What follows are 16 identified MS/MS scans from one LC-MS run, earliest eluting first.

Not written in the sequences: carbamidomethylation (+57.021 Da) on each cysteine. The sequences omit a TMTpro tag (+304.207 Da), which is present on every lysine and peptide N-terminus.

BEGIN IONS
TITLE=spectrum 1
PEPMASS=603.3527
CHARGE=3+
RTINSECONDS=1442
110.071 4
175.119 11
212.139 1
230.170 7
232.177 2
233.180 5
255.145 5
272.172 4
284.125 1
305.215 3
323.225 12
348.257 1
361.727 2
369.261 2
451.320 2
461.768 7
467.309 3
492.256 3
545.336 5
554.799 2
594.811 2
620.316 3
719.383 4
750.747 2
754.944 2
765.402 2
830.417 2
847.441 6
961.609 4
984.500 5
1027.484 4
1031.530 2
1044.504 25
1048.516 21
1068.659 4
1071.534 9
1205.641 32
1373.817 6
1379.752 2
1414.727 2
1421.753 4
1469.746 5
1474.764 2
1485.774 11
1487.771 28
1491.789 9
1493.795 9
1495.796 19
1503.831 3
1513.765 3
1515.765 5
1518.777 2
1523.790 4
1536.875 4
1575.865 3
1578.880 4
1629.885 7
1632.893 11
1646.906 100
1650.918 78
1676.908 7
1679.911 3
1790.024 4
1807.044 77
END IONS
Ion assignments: imm H at 110.071, y1 at 175.119, y2-NH3 at 255.145, y2 at 272.172, tag ion at 305.215, b1(2+) at 369.261, y4 at 492.256, b4(2+) at 545.336, y5 at 620.316, y6 at 719.383, y7-NH3 at 830.417, y7 at 847.441, b3 at 961.609, y8 at 984.500, y9 at 1071.534, b7 at 1373.817, b8 at 1536.875
ID: KSHQVQGYPR
Confidence in the match: 0.90
Bond coverage: 9 of 9; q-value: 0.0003; Protein: Pleckstrin homology domain containing A5 (Plekha5, E9PTG5); Position in protein: 952-961; Taxon: Rattus norvegicus; Observed mass: 1807.036 Da

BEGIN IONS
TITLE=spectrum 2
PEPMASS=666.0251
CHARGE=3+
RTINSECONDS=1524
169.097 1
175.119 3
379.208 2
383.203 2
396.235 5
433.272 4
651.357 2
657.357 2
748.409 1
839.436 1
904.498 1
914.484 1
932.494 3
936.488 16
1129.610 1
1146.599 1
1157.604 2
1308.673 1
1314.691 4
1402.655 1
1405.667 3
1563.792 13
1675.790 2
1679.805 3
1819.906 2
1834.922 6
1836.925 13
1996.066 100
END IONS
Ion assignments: y1 at 175.119, b1 at 433.272, y9 at 1308.673, y12 at 1563.792, prec at 1996.066
ID: QPSAGGEEEEKAR
Confidence in the match: 0.90
Bond coverage: 3 of 12; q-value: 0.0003; Protein: Cell cycle and apoptosis regulator 2 (Ccar2, F1LM55); Position in protein: 623-635; Taxon: Rattus norvegicus; Observed mass: 1995.053 Da

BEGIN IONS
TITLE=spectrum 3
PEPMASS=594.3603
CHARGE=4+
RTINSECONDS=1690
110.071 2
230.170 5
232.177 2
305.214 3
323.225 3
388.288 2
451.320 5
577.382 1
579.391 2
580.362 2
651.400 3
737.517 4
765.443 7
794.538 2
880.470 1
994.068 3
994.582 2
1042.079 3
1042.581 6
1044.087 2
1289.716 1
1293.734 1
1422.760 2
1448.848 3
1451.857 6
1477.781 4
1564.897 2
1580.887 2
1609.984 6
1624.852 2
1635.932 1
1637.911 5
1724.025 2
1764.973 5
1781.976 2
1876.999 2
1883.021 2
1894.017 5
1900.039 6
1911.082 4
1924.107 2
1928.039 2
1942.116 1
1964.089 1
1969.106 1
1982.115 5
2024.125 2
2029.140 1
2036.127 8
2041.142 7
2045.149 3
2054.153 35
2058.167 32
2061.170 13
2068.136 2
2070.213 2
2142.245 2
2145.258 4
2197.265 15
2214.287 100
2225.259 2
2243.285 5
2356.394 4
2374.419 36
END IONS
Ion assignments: tag ion at 305.214, y1 at 451.320, y2 at 580.362, y3 at 651.400, b1 at 737.517, y4 at 765.443, b2 at 794.538, y5 at 880.470, y9 at 1580.887, b7 at 1609.984, y10 at 1637.911, b8 at 1724.025, b10 at 1924.107, prec at 2374.419
ID: KGPGKNDNAEK
Confidence in the match: 0.90
Bond coverage: 7 of 10; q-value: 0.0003; Observed mass: 2373.412 Da

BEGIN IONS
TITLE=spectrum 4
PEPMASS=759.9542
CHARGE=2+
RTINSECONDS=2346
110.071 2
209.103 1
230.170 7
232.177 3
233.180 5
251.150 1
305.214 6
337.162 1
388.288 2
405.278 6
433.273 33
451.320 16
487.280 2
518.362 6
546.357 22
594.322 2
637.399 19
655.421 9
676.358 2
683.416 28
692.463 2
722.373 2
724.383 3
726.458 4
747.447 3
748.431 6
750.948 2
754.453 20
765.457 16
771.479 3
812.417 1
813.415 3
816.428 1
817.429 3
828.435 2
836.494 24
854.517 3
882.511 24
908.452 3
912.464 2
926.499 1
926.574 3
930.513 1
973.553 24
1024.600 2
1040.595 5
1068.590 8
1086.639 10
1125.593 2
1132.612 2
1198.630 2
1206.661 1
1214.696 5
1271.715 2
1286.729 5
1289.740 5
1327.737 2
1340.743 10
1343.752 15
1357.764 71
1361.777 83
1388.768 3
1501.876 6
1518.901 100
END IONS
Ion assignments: imm H at 110.071, internal HA at 209.103, internal IH at 251.150, tag ion at 305.214, internal HAQ at 337.162, a1 at 405.278, b1 at 433.273, y1 at 451.320, y5(2+) at 487.280, a2 at 518.362, b2 at 546.357, y2 at 637.399, a3 at 655.421, b3 at 683.416, a4 at 726.458, y3-H2O at 747.447, y3-NH3 at 748.431, prec-H2O(2+) at 750.948, b4 at 754.453, y3 at 765.457, y4 at 836.494, a5 at 854.517, b5 at 882.511, y5 at 973.553, a6 at 1040.595, b6 at 1068.590, y6 at 1086.639, prec at 1518.901
ID: QIHAQWK
Confidence in the match: 0.99
Bond coverage: 6 of 6; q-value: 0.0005; Protein: Glutamate carboxypeptidase 2 (Folh1, P70627); Position in protein: 97-103; Taxon: Rattus norvegicus; Observed mass: 1517.894 Da

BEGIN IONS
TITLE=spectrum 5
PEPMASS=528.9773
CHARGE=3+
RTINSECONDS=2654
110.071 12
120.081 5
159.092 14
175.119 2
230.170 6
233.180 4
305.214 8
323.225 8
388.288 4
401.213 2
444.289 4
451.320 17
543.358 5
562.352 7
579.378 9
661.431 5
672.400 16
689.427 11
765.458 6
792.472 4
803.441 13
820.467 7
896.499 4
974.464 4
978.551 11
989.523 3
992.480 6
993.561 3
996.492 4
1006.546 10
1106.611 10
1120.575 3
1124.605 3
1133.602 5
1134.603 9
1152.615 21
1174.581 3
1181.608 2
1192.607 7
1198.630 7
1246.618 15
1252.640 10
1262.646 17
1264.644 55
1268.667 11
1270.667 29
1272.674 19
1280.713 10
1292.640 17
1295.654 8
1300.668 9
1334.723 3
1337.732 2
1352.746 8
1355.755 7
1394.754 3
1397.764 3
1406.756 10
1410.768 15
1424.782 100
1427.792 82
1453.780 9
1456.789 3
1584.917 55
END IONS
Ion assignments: imm W at 159.092, tag ion at 305.214, y1 at 451.320, b2-NH3 at 543.358, y2-NH3 at 562.352, y2 at 579.378, a3 at 661.431, b3-NH3 at 672.400, b3 at 689.427, y3 at 765.458, a4 at 792.472, b4-NH3 at 803.441, b4 at 820.467, y4 at 896.499, a5 at 978.551, b5-NH3 at 989.523, b5 at 1006.546, a6 at 1106.611, y6 at 1124.605, b6 at 1134.603, prec at 1584.917
ID: RVEMWQK
Confidence in the match: 0.99
Bond coverage: 5 of 6; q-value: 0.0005; Protein: Protein tyrosine phosphatase domain-containing protein 1 (Ptpdc1, A6J6Y8); Position in protein: 656-662; Taxon: Rattus norvegicus; Observed mass: 1583.910 Da

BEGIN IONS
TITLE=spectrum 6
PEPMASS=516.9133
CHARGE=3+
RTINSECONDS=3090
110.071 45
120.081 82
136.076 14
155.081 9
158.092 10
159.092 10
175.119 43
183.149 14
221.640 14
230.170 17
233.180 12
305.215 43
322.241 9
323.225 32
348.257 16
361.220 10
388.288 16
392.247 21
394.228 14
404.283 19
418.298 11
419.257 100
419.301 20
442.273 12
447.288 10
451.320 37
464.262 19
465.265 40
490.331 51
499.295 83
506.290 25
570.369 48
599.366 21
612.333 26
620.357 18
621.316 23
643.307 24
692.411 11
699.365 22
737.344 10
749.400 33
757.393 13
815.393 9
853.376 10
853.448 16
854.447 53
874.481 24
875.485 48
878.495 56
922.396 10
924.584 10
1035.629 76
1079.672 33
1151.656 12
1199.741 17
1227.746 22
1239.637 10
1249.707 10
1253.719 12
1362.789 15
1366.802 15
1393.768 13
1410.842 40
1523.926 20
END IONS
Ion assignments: imm F at 120.081, y1-NH3 at 158.092, y1 at 175.119, tag ion at 305.215, b1 at 392.247, y4 at 464.262, b2 at 506.290, b3 at 621.316
ID: SNDDDSFAFAR
Confidence in the match: 0.90
Bond coverage: 5 of 10; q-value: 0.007; Protein: Cystathionine beta-synthase (Cbs, P32232); Position in protein: 323-333; Taxon: Rattus norvegicus; Observed mass: 1547.718 Da

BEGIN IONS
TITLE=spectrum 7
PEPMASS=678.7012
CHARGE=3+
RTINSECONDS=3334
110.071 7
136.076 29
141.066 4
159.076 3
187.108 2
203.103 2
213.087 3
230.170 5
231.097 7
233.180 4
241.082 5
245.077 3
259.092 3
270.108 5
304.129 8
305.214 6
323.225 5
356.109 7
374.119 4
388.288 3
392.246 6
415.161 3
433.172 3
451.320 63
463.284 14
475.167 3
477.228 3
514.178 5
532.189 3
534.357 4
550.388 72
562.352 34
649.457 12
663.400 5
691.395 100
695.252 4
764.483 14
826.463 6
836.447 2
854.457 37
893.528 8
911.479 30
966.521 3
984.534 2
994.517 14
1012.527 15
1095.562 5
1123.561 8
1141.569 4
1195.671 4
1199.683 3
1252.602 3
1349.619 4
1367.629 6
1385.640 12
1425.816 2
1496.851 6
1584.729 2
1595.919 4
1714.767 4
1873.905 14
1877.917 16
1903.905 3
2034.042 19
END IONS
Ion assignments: imm Y at 136.076, internal GT-H2O at 141.066, internal GT at 159.076, internal TE-CO at 203.103, internal TE-H2O at 213.087, internal TE at 231.097, internal EE-H2O at 241.082, internal ED at 245.077, internal EE at 259.092, tag ion at 305.214, internal EED-H2O at 356.109, internal EED at 374.119, b1 at 392.246, y1 at 451.320, b2 at 463.284, internal TEED at 475.167, a3 at 534.357, y2 at 550.388, b3 at 562.352, y3 at 649.457, a4 at 663.400, b4 at 691.395, y4 at 764.483, a5 at 826.463, b5-H2O at 836.447, b5 at 854.457, y5 at 893.528, b6 at 911.479, a7 at 984.534, b7-H2O at 994.517, b7 at 1012.527, b8-H2O at 1123.561, b8 at 1141.569, b9-H2O at 1252.602, b10-H2O at 1367.629, b10 at 1385.640
ID: SAVEYGTEEDVVK
Confidence in the match: 0.99
Bond coverage: 12 of 12; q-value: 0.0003; Protein: Neurobeachin (Nbea, A0A8I6AP41); Position in protein: 2086-2098; Taxon: Rattus norvegicus; Observed mass: 2033.082 Da

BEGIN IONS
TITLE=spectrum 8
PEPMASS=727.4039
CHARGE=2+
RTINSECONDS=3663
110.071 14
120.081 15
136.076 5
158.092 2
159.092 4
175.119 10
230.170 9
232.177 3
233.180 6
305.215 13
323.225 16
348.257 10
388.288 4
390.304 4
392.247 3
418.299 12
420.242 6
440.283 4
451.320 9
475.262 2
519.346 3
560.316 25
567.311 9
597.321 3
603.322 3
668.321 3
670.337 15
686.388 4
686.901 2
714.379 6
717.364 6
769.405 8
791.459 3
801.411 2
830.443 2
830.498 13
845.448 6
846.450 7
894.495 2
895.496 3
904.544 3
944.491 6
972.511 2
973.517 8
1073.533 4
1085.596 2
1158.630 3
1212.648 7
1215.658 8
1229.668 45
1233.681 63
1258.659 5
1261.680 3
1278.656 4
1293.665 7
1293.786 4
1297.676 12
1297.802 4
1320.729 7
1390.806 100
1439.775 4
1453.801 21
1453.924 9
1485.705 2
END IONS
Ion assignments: y1-NH3 at 158.092, y1 at 175.119, tag ion at 305.215, a1 at 390.304, b1 at 418.299, b2 at 519.346, y5 at 560.316, b5-CH4SO at 830.498, b5 at 894.495, y9-CH4SO at 972.511, b9-H2O at 1261.680, prec at 1453.801
ID: LTM(+15.99)LDIASNR
Confidence in the match: 0.90
Bond coverage: 4 of 9; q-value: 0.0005; Observed mass: 1452.793 Da

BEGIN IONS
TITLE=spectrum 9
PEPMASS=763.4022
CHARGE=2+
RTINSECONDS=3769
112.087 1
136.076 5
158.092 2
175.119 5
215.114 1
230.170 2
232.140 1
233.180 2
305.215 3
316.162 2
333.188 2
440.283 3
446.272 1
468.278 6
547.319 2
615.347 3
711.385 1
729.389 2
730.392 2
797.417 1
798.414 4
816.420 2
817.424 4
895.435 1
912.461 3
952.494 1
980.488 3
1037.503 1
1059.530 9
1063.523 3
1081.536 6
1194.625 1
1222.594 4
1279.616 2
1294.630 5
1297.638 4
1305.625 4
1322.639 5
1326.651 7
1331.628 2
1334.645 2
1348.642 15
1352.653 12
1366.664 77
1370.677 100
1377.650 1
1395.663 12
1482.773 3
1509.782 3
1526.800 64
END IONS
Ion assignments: imm R-NH3 at 112.087, imm Y at 136.076, y1-NH3 at 158.092, y1 at 175.119, y2-NH3 at 215.114, y2 at 232.140, tag ion at 305.215, y3-NH3 at 316.162, y3 at 333.188, a1 at 440.283, y4 at 446.272, b1 at 468.278, y5 at 547.319, b2 at 615.347, b3-H2O at 711.385, b3 at 729.389, y7 at 797.417, b4-H2O at 798.414, b4 at 816.420
ID: YFNSYTLTGR
Confidence in the match: 0.90
Bond coverage: 9 of 9; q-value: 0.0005; Observed mass: 1524.790 Da

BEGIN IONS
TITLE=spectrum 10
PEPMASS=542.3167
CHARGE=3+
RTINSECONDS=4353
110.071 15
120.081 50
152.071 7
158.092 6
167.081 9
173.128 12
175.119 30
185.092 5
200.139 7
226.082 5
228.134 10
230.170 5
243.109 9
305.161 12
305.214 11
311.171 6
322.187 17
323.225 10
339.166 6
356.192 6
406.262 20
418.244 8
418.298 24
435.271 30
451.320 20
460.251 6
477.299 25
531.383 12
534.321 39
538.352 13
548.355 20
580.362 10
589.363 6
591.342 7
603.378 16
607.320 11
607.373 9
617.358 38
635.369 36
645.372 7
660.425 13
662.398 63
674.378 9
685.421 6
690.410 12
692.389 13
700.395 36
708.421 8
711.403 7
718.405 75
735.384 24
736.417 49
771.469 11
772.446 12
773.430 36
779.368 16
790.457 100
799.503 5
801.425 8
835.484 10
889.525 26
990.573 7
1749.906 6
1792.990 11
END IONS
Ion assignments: imm F at 120.081, y1-NH3 at 158.092, y1 at 175.119, internal VQ-CO at 200.139, internal VQ at 228.134, internal QN at 243.109, y2-NH3 at 305.161, tag ion at 305.214, y2 at 322.187, internal QNI at 356.192, b1 at 406.262, y3-NH3 at 418.244, y3 at 435.271, b2 at 477.299, b3 at 534.321, y4 at 548.355, a4 at 607.373, b4-H2O at 617.358, b4 at 635.369, y5-NH3 at 645.372, y5 at 662.398, a5 at 708.421, b5-H2O at 718.405, b5 at 736.417, y6-NH3 at 773.430, y6 at 790.457, b6 at 835.484, y7 at 889.525, y8 at 990.573
ID: TAGTTVQNILFR
Confidence in the match: 0.99
Bond coverage: 11 of 11; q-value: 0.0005; Protein: Galactose-3-O-sulfotransferase 3 (Gal3st3, F7F952); Position in protein: 74-85; Taxon: Rattus norvegicus; Observed mass: 1623.928 Da
Probably co-isolated: LSDDIGDFGEVR (3+, m/z 542.95): y4 at 460.251, y5 at 607.320, b4 at 735.384, y7 at 779.368

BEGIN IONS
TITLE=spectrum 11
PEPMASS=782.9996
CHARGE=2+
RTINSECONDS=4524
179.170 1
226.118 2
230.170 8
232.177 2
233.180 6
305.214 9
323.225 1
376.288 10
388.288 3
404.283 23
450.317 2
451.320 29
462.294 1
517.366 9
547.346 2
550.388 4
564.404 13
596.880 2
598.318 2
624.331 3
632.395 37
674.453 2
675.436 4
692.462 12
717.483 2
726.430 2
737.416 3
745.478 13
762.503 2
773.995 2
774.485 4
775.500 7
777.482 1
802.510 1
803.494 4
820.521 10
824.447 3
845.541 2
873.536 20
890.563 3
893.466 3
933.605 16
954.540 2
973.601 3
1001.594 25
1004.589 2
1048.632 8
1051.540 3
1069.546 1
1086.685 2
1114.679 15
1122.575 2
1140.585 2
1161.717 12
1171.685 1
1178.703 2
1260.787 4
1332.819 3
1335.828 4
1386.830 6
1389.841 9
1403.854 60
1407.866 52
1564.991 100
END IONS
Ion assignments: tag ion at 305.214, a1 at 376.288, b1 at 404.283, y1 at 451.320, b2 at 517.366, y2 at 564.404, b3 at 632.395, y3-H2O at 674.453, y3-NH3 at 675.436, y3 at 692.462, a4 at 717.483, b4 at 745.478, prec-H2O(2+) at 773.995, prec-NH3(2+) at 774.485, y4-H2O at 802.510, y4-NH3 at 803.494, y4 at 820.521, a5 at 845.541, b5 at 873.536, y5 at 933.605, a6 at 973.601, b6 at 1001.594, y6 at 1048.632, a7 at 1086.685, b7 at 1114.679, y7 at 1161.717, prec at 1564.991
ID: VLDLQQIK
Confidence in the match: 0.99
Bond coverage: 7 of 7; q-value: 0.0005; Protein: 26S proteasome non-ATPase regulatory subunit 13 (Psmd13, B0BN93); Position in protein: 340-347; Taxon: Rattus norvegicus; Observed mass: 1563.985 Da

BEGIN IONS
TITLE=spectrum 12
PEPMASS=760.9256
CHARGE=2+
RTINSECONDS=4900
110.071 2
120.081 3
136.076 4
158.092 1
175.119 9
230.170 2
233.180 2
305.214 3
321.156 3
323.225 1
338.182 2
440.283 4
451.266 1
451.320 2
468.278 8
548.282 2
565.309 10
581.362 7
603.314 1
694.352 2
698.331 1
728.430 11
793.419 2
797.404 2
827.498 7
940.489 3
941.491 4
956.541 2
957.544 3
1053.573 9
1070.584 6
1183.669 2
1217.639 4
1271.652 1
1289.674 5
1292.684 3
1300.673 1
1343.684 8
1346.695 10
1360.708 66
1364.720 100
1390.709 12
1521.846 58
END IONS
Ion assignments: imm F at 120.081, imm Y at 136.076, y1-NH3 at 158.092, y1 at 175.119, tag ion at 305.214, y2-NH3 at 321.156, y2 at 338.182, a1 at 440.283, y3 at 451.266, b1 at 468.278, y4-NH3 at 548.282, y4 at 565.309, b2 at 581.362, y5 at 694.352, b3 at 728.430, y6 at 793.419, b4 at 827.498, y7 at 940.489, b5 at 956.541, y8 at 1053.573, b6 at 1070.584, b7 at 1183.669
ID: YIFVENLYR
Confidence in the match: 0.99
Bond coverage: 8 of 8; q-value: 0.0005; Protein: Thymidine kinase 2, mitochondrial (Tk2, A6JXX0); Position in protein: 146-154; Taxon: Rattus norvegicus; Observed mass: 1519.837 Da

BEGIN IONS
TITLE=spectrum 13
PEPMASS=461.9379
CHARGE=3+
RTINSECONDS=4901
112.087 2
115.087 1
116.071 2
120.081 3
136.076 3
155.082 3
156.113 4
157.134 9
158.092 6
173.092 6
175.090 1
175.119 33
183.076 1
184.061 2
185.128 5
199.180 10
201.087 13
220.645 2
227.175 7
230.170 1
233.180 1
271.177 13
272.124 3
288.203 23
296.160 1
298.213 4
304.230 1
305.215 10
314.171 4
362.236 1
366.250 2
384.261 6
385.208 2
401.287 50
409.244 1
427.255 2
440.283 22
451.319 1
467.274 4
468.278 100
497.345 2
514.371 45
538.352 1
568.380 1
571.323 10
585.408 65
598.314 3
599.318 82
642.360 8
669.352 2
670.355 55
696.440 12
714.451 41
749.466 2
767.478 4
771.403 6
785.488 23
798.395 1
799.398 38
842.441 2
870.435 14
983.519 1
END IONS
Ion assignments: imm R-NH3 at 112.087, imm Y at 136.076, internal AL-CO at 157.134, y1-NH3 at 158.092, internal AE-CO at 173.092, y1 at 175.119, internal AE-H2O at 183.076, internal AL at 185.128, internal LL-CO at 199.180, internal AE at 201.087, internal LL at 227.175, y2-NH3 at 271.177, internal AEA at 272.124, y2 at 288.203, internal EAL-H2O at 296.160, internal ALL at 298.213, tag ion at 305.215, internal EAL at 314.171, y3-NH3 at 384.261, internal AEAL at 385.208, y3 at 401.287, internal EALL at 427.255, a1 at 440.283, b1 at 468.278, y4-NH3 at 497.345, y4 at 514.371, y5-NH3 at 568.380, a2 at 571.323, y5 at 585.408, b2 at 599.318, a3 at 642.360, b3 at 670.355, y6-H2O at 696.440, y6 at 714.451, y7-H2O at 767.478, a4 at 771.403, y7 at 785.488, b4 at 799.398, a5 at 842.441, b5 at 870.435, b6 at 983.519
ID: YMAEALLLR
Confidence in the match: 0.99
Bond coverage: 8 of 8; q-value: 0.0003; Protein: Mitochondrial import receptor subunit TOM70 (Tomm70, Q75Q39); Position in protein: 329-337; Taxon: Rattus norvegicus; Observed mass: 1382.792 Da

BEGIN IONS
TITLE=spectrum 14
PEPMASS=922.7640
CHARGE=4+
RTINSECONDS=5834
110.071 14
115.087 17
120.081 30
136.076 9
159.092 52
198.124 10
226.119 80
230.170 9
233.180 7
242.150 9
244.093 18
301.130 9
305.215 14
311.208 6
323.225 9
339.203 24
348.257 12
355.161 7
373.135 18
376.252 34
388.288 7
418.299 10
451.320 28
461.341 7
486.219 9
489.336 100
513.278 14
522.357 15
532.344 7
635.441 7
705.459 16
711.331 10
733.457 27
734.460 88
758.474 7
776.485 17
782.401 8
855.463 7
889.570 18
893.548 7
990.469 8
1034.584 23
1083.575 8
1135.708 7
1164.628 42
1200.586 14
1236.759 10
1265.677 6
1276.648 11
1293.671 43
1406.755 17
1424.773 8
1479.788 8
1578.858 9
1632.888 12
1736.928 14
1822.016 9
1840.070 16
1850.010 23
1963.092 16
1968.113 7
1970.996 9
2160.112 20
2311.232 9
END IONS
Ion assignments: imm H at 110.071, imm F at 120.081, tag ion at 305.215, y1 at 451.320, y2 at 522.357, b2 at 532.344, y3 at 635.441, b12 at 1479.788, b13 at 1578.858, b15 at 1736.928, y13-NH3 at 1822.016, b16 at 1850.010, b17 at 1963.092, b20 at 2311.232
ID: NIPGNSAVVEHGVTGLLFSNPQEFIQLAK
Confidence in the match: 0.90
Bond coverage: 10 of 28; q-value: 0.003; Protein: Glycosyltransferase 1 domain-containing protein 1 (Glt1d1, D3ZUX2); Position in protein: 272-300; Taxon: Rattus norvegicus; Observed mass: 3687.027 Da

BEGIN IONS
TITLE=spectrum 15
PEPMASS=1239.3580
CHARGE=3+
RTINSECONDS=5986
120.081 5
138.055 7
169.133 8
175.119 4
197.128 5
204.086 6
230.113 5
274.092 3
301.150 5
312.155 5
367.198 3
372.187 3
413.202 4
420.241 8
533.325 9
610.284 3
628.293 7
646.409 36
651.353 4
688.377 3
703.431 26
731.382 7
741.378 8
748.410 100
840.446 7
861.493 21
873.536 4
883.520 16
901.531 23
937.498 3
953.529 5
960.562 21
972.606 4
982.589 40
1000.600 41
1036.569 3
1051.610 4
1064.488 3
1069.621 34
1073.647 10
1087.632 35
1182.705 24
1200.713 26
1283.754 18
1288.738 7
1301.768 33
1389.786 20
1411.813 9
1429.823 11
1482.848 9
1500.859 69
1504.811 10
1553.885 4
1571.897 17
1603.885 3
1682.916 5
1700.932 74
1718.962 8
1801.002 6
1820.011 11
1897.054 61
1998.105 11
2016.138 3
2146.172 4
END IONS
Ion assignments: imm F at 120.081, internal PV-CO at 169.133, y1 at 175.119, internal PV at 197.128, internal TQ at 230.113, internal TQA at 301.150, internal PVD at 312.155, internal TQAA at 372.187, internal PVDT at 413.202, b1 at 420.241, b2 at 533.325, internal PVDTSQ at 628.293, b3 at 646.409, y5 at 651.353, b4 at 703.431, y6-NH3 at 731.382, y6 at 748.410, y7 at 861.493, a6 at 873.536, b6-H2O at 883.520, b6 at 901.531, y8 at 960.562, a7 at 972.606, b7-H2O at 982.589, b7 at 1000.600, b8-H2O at 1069.621, y9 at 1073.647, b8 at 1087.632, b9-H2O at 1182.705, b9 at 1200.713, b10-H2O at 1283.754, y11 at 1288.738, b10 at 1301.768, y12 at 1389.786, b11-H2O at 1411.813, b11 at 1429.823, b12-H2O at 1482.848, b12 at 1500.859, y13 at 1504.811, b13-H2O at 1553.885, b13 at 1571.897, y14 at 1603.885, y15-H2O at 1682.916, y15 at 1700.932, b14 at 1718.962, b15 at 1820.011, y17 at 1897.054, y18 at 1998.105, b17 at 2016.138
ID: DLLGPTVSLTQAAFTPVPVDTSQIVLPPHLER
Confidence in the match: 0.99
Bond coverage: 25 of 31; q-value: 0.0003; Protein: Ryanodine receptor 2 (Ryr2, B0LPN4); Position in protein: 842-873; Taxon: Rattus norvegicus; Observed mass: 3715.052 Da

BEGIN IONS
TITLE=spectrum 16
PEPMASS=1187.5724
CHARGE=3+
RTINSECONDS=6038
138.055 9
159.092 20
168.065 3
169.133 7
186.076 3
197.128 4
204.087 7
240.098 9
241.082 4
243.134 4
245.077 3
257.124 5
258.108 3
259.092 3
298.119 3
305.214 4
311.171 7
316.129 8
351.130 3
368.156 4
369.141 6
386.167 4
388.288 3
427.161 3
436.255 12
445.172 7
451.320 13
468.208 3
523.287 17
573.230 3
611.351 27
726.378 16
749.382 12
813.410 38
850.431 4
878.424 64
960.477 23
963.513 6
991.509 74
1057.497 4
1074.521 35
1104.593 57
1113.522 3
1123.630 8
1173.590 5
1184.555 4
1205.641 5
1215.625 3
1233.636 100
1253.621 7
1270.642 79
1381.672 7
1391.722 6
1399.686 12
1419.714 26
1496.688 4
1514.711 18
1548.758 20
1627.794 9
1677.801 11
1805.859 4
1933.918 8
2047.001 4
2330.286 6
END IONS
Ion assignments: imm W at 159.092, internal PV-CO at 169.133, internal PV at 197.128, internal EQ-H2O at 240.098, internal EE-H2O at 241.082, internal EI at 243.134, internal DE at 245.077, internal QQ at 257.124, internal EQ at 258.108, internal EE at 259.092, internal EW-H2O at 298.119, tag ion at 305.214, internal PVN at 311.171, internal EW at 316.129, internal EQQ-H2O at 368.156, internal EQQ at 386.167, internal EWE-H2O at 427.161, b1 at 436.255, internal EWE at 445.172, y1 at 451.320, b2 at 523.287, internal WEEQ at 573.230, y2 at 611.351, y3 at 726.378, b4 at 749.382, y4 at 813.410, a5 at 850.431, b5 at 878.424, y5 at 960.477, a6 at 963.513, b6 at 991.509, y6-NH3 at 1057.497, y6 at 1074.521, b7 at 1104.593, y7 at 1173.590, a8 at 1205.641, b8-H2O at 1215.625, b8 at 1233.636, y8-NH3 at 1253.621, y8 at 1270.642, y9-H2O at 1381.672, a9 at 1391.722, y9 at 1399.686, b9 at 1419.714, y10-H2O at 1496.688, y10 at 1514.711, b10 at 1548.758, y11 at 1627.794, b11 at 1677.801, b12 at 1805.859, b13 at 1933.918, b14 at 2047.001
ID: MSPEEILEWEEQQLDEPVNFSDCK
Confidence in the match: 0.99
Bond coverage: 22 of 23; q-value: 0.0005; Protein: Chloride channel protein 2 (Clcn2, P35525); Position in protein: 775-798; Taxon: Rattus norvegicus; Observed mass: 3559.695 Da

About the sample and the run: The sample comes from Rattus norvegicus. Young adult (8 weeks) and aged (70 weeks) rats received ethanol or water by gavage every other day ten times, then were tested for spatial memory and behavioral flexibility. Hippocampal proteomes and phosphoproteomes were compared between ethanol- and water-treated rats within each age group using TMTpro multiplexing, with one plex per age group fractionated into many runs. Recorded for this sample: material: hippocampus; time: aged (70 weeks old at start); tmt mix: ethanol gavage and water gavage rats; fraction: 13. Digest: trypsin. The instrument used was Q Exactive HF.